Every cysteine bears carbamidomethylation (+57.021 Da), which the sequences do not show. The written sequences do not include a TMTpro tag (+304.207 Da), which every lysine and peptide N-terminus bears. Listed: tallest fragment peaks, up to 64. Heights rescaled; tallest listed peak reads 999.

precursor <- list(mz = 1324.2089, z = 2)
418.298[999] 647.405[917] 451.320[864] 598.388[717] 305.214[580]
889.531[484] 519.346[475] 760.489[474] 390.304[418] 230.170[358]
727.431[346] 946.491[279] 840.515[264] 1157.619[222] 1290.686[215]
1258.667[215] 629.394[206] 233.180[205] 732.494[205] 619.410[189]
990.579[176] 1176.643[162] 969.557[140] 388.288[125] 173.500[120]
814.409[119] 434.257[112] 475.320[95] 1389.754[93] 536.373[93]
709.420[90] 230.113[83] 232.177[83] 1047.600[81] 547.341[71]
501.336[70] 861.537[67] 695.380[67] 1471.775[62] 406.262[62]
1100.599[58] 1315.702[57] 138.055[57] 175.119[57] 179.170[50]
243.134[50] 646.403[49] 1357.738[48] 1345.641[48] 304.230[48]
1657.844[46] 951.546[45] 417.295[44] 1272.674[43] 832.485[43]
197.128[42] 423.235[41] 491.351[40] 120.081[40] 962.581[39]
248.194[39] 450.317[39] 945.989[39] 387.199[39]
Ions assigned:
imm(F) 120.081
int TQ 230.113
int IE 243.134
cleaved tag 305.214
a_1 390.304
b_1 418.298
y_1 451.320
a_2 491.351
b_2-H2O 501.336
b_2 519.346
y_2 598.388
a_3 619.410
b_3-H2O 629.394
b_3 647.405
y_3-H2O 709.420
y_3 727.431
a_4 732.494
b_4 760.489
y_4 840.515
a_5 861.537
b_5 889.531
y_5-H2O 951.546
a_6 962.581
y_5 969.557
b_6 990.579
b_7 1047.600
y_6 1100.599
y_7 1157.619
b_8 1176.643
y_8 1258.667
b_9-H2O 1272.674
b_9 1290.686
p-NH3^2+ 1315.702
y_9 1357.738
b_10 1389.754
y_10 1471.775
y_12 1657.844
Proposed peptides: {"LTQIETGENVTGMELEFK": "99%"}
Molecular formula: C104[13C]14H193N23[15N]4O38S | Calculated mass: 2646.4072 Da | Backbone bonds with an ion: 17 of 17 | From protein: protein-tyrosine-phosphatase (Ptprd, A0ABK0LD14) | Residues: 1649-1666 | Measured neutral mass: 2646.403 Da | Order taken from the database: none

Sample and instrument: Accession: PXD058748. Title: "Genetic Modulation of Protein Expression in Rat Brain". The origin of the sample is Rattus norvegicus. The sample: material: whole brain. The proteins had been digested by trypsin. The mass spectrometer used was Orbitrap Fusion, with HCD as the fragmentation method.